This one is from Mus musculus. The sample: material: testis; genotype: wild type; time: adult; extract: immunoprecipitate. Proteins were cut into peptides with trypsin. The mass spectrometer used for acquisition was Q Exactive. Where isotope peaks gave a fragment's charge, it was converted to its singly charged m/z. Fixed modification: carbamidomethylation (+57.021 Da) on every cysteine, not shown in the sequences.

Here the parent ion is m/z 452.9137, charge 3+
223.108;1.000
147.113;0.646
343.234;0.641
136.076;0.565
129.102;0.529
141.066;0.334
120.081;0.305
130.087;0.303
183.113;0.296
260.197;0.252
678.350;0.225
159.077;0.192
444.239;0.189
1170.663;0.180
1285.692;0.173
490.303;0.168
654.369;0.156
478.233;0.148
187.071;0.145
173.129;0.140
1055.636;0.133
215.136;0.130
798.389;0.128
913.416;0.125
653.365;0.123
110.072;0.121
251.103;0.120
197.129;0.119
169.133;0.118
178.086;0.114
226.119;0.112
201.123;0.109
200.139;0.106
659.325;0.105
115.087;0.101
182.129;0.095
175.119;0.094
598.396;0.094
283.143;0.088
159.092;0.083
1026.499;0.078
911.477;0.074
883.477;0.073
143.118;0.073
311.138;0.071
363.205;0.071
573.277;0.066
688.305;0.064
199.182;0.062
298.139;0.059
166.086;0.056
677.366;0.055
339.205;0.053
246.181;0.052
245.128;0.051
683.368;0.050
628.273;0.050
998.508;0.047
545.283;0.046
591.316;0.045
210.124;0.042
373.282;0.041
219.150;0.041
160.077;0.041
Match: ADDGRPFPQIIK
Confidence in the match: very high
Modified residues: none; Chemical formula: C61H97N17O18; Calculated mass: 1355.7197 Da; Cleavages seen: 7 of 11; Protein: Fructose-bisphosphate aldolase (Aldoart2, A6ZI47); Species: Mus musculus; Observed mass: 1355.719 Da; Order not shown by the fragments: G4-F7, P8-Q9
Identified fragments:
- 120.081: imm. F
- 129.102: y1-H2O
- 130.087: y1-NH3
- 147.113: y1
- 159.077: a2
- 187.071: b2
- 260.197: y2
- 339.205: int PQI
- 373.282: y3
- 598.396: y5
- 1055.636: y9
- 1170.663: y10
- 1285.692: y11